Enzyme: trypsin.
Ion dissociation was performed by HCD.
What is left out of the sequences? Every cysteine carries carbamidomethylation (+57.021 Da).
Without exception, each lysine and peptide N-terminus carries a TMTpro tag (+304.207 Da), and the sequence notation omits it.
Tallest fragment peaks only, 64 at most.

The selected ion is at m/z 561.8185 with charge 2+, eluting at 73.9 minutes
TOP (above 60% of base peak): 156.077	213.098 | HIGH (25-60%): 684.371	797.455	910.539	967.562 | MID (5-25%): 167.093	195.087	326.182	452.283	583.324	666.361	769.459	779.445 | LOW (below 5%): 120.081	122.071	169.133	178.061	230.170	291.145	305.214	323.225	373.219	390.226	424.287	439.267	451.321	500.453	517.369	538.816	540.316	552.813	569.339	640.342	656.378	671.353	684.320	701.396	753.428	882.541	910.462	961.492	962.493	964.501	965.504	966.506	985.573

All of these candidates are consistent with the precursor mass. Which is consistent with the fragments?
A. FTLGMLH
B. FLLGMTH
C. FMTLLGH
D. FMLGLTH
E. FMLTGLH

Candidate C: FMTLLGH.

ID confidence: 99%
What each peak is: y1 156.077, y2 213.098, b4 797.455, b3 684.371, b6 967.562, b5 910.539, b1 452.283, y2-18 195.087, b2 583.324, a4 769.459, b3-18 666.361, y3 326.182, b4-18 779.445, a5 882.541, precursor-18(2+) 552.813, whole tag 305.214, a1 424.287, a3 656.378, y4 439.267, y6 671.353, Imm-F 120.081, y5 540.316